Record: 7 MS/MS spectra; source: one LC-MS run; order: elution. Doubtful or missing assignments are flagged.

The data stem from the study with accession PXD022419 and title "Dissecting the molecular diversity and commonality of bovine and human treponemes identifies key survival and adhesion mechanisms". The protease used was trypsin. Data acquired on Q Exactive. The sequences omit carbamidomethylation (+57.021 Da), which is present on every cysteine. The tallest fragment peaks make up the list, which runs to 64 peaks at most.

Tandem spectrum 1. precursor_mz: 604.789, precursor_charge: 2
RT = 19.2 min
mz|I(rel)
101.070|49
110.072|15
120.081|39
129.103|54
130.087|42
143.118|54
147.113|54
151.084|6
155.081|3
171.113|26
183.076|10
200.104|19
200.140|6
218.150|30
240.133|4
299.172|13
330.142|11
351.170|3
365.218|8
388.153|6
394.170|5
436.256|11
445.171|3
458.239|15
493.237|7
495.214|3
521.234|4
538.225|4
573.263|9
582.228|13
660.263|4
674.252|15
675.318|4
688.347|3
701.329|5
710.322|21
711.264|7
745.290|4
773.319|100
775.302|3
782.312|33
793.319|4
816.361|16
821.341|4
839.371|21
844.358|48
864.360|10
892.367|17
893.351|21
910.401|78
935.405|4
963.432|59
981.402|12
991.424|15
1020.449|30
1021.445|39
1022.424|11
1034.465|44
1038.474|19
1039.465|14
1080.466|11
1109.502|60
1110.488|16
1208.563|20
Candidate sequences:
  VAQAEHDAFAK and a sodium ion in place of a proton (+21.982 Da), position not fixed by the fragments, 90%
Identified fragments:
y1	147.113
y2	218.150
y3	365.218
y4	436.256
y6	688.347
y7	839.371
y8	910.401
y10	1109.502
b2	171.113
b3	299.172
b5	521.234
b7	773.319
b8	844.358
b9	991.424
y1-H2O	129.103
y1-NH3	130.087
y2-H2O	200.140
y9-H2O	1020.449
y9-NH3	1021.445
a2	143.118
a5	493.237
a8	816.361
a9	963.432
prec	1208.563
internal AQ	200.104
immonium Q	101.070
immonium H	110.072
immonium F	120.081

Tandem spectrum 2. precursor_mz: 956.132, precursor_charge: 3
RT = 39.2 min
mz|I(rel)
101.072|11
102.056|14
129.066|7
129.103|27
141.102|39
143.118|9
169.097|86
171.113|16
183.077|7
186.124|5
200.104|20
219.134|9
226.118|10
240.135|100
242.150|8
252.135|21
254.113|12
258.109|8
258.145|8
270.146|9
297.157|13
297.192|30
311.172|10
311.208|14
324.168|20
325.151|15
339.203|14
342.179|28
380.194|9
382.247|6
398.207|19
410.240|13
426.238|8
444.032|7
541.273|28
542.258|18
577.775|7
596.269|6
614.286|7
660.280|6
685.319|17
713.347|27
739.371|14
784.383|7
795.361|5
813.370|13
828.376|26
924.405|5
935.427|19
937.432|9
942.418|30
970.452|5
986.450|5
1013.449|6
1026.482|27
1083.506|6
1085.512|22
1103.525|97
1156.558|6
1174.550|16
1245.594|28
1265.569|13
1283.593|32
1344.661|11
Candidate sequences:
  QAAAPATQSEAGAEPAAVAAPAKEGTEN(+0.98)GTV, 85%
  anything else, 15%
Modified residues: deamidation on N28
Bond coverage: 12 of 30
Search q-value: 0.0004
Identified fragments:
y2	219.134
y9	935.427
y11	1103.525
y12	1174.550
y13	1245.594
y14	1344.661
b2	200.104
b4	342.179
b8	739.371
b11	1026.482
b12	1083.506
b14	1283.593
y3-H2O	258.145
y7-H2O	660.280
y11-H2O	1085.512
y12-H2O	1156.558
y13-H2O++	614.286
b2-NH3	183.077
b3-NH3	254.113
b4-H2O	324.168
b4-NH3	325.151
b10-H2O	937.432
b14-H2O	1265.569
a1	101.072
internal AAP	240.135
internal AAV	242.150
internal PAT-H2O	252.135
internal EAG	258.109
internal PAT	270.146
internal PAK	297.192
internal AAAP	311.172
internal PAAV	339.203
internal PAAVA	410.240
internal PAKE	426.238
immonium E	102.056

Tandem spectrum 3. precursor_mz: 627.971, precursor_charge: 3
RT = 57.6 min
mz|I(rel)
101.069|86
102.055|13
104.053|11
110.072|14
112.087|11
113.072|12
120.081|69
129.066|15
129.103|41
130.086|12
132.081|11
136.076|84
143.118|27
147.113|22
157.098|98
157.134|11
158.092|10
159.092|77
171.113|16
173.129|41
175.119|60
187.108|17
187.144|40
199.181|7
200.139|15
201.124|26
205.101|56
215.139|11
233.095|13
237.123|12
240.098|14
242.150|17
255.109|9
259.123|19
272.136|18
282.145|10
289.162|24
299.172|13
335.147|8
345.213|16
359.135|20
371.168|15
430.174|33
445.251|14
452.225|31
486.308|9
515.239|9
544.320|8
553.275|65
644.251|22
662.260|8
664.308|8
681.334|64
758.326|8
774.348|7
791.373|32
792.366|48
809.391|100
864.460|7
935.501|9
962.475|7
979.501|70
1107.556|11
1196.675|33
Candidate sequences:
  TMN(+0.98)GWALQGIQQTYNR, 90%
Modified residues: deamidation on N3
Bond coverage: 10 of 15
Identified fragments:
y1	175.119
y2	289.162
y3	452.225
y4	553.275
y5	681.334
y6	809.391
y8	979.501
y9	1107.556
b2	233.095
b6	662.260
y1-NH3	158.092
y2-NH3	272.136
y5-NH3	664.308
y6-H2O	791.373
y6-NH3	792.366
y8-NH3	962.475
b6-H2O	644.251
b7-NH3	758.326
a2	205.101
internal GI-CO	143.118
internal GI	171.113
internal LQ	242.150
internal LQG	299.172
internal N(+0.98)GW	359.135
internal N(+0.98)GWA	430.174
immonium M	104.053
immonium R-NH3	112.087
immonium Y	136.076
immonium W	159.092

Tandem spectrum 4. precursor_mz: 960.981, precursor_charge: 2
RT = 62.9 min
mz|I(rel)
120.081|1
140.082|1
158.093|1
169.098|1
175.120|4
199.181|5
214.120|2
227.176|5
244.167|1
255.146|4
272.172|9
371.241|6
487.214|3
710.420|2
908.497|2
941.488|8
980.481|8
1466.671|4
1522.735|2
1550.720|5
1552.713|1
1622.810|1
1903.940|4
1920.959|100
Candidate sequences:
  LIVESGLMDCAPIEVPR with a sodium ion in place of a proton (+21.982 Da); the site is not settled, 40%
  anything else, 60%
Identified fragments:
y1	175.120
y2	272.172
y3	371.241
y6	710.420
y8	941.488
y13	1466.671
b2	227.176
b9	980.481
b14	1550.720
y1-NH3	158.093
y2-NH3	255.146
a2	199.181
a14	1522.735
prec	1920.959

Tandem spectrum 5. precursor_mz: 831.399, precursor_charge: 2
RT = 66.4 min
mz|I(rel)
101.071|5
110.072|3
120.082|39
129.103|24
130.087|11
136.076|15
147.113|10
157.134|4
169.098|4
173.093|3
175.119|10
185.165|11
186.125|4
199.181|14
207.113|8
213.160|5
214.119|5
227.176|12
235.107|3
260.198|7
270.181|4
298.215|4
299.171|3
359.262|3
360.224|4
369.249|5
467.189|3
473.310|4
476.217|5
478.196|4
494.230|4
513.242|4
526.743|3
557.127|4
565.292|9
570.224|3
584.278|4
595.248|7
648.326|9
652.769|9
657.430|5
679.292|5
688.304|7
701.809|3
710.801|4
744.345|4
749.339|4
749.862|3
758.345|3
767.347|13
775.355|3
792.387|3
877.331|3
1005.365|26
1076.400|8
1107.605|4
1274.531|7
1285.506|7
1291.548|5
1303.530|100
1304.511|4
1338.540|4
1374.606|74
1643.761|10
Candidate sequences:
  FSDQQFVDAINVIK with a calcium ion in place of two protons (+37.947 Da) (unlocalised), 90%
Identified fragments:
y1	147.113
y2	260.198
y3	359.262
y4	473.310
y6	657.430
b2	235.107
b4	478.196
b8	1005.365
b9	1076.400
b11	1303.530
y1-H2O	129.103
y1-NH3	130.087
y7-H2O	792.387
y11-NH3++	648.326
a2	207.113
internal VI-CO	185.165
internal NV-CO	186.125
internal VI	213.160
internal NV	214.119
internal AIN	299.171
immonium Q	101.071
immonium F	120.082

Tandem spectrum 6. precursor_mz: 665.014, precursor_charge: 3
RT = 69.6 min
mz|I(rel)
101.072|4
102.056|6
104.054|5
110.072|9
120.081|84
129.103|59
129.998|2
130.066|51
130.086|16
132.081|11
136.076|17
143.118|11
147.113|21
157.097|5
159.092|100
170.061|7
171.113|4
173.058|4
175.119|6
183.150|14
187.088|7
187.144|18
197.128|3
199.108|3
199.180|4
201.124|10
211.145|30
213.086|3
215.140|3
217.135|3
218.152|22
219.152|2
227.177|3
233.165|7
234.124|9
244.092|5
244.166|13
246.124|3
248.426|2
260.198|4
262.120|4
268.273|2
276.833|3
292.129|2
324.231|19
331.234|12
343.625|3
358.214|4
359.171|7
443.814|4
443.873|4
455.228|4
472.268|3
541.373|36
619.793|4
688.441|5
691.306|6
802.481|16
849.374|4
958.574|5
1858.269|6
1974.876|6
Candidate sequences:
  N(+0.98)GFKNEASWGVNFPLLAK, 95%
Modified residues: deamidation on N1
Bond coverage: 10 of 17
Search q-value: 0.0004
Identified fragments:
y1	147.113
y2	218.152
y3	331.234
y5	541.373
y6	688.441
y7	802.481
y9	958.574
b2	173.058
b6	691.306
b8	849.374
y1-H2O	129.103
y1-NH3	130.086
y2-NH3	201.124
a3	292.129
internal GV	157.097
internal PL-CO	183.150
internal LL-CO	199.180
internal PL	211.145
internal LL	227.177
internal NF-CO	234.124
internal NE	244.092
internal NF	262.120
internal PLL	324.231
internal FPL	358.214
internal NFP	359.171
immonium E	102.056
immonium F	120.081
immonium W	159.092

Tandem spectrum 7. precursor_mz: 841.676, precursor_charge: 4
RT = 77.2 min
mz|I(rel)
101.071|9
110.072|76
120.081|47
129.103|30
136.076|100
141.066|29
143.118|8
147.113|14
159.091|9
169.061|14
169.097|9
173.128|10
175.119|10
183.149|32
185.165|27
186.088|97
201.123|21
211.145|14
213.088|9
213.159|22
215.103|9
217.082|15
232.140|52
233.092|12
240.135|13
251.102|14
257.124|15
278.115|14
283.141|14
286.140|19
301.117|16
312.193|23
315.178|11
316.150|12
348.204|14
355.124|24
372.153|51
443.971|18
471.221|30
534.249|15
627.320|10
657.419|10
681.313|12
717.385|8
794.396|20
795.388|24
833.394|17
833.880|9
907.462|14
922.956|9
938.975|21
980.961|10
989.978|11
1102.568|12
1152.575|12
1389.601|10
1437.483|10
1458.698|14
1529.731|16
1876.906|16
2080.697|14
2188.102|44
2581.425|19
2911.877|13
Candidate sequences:
  ANADVIVTDYNPLTPLHAGNAN(+0.98)GHILFGMNGR, 70%
  ANADVIVTDYNPLTPLHAGN(+0.98)ANGHILFGMNGR, 15%
  anything else, 15%
Positional isomers that this scan does not fully resolve.
Identified fragments, assuming the first:
y1	175.119
y2	232.140
y5	534.249
y6	681.313
y7	794.396
y14	1458.698
y15	1529.731
y18	1876.906
y18++	938.975
y21	2188.102
b2	186.088
b3	257.124
b4	372.153
b5	471.221
y19-NH3++	980.961
b2-NH3	169.061
b4-NH3	355.124
internal VT-CO	173.128
internal PL-CO	183.149
internal VI-CO	185.165
internal VT	201.123
internal PL	211.145
internal VI	213.159
internal DV	215.103
internal TD	217.082
internal YN	278.115
internal ADV	286.140
internal NAD	301.117
internal PLT	312.193
internal VTD	316.150
internal PLH	348.204
immonium H	110.072
immonium F	120.081
immonium Y	136.076